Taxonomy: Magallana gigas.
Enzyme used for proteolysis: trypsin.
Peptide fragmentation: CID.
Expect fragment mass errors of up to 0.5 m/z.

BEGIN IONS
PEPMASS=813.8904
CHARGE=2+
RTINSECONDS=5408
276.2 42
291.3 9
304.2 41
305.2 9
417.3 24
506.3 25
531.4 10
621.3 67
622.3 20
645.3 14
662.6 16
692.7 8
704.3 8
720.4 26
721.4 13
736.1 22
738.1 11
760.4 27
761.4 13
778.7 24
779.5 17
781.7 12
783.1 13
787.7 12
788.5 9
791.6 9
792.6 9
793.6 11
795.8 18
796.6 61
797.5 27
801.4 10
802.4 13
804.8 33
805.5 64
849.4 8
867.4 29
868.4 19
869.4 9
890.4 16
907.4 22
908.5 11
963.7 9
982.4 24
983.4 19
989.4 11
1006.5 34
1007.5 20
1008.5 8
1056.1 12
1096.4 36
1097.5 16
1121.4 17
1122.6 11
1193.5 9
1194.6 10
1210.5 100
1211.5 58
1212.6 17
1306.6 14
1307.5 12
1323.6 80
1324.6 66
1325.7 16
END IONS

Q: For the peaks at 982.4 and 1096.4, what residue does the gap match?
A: Gap: 114.0 | Match: asparagine (N) | Residue mass: 114.0

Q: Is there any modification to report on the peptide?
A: Yes, the peptide is modified: carbamidomethylation on the N-terminus.

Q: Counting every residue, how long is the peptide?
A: It contains 14 residues.

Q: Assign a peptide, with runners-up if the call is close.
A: [+57.0215]-VFINNDFVDSQSGK
Match confidence: 85%
Runners-up: n/a

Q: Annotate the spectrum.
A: y11 (1210.5), y12 (1323.6), y6 (621.3), y12+i (1324.6), y11+i (1211.5), a2 (276.2), b2 (304.2), y10 (1096.4), b8 (1006.5), precursor-H2O²⁺ (804.8), y8 (867.4), b6 (760.4), y7 (720.4), y5 (506.3), y9 (982.4), b3 (417.3), b7 (907.4), y13²⁺ (736.1), b8+i (1007.5), y6+i (622.3), y9+i (983.4), y8+i (868.4), b9 (1121.4), y12²⁺ (662.6), y10+i (1097.5), b7-NH3 (890.4), y12-NH3 (1306.6), b5 (645.3), b6+i (761.4), y7+i (721.4), y12-NH3+i (1307.5), b9+i (1122.6), b7+i (908.5), b8-NH3 (989.4), b4 (531.4), y11-NH3 (1193.5), y3 (291.3), y8-H2O (849.4)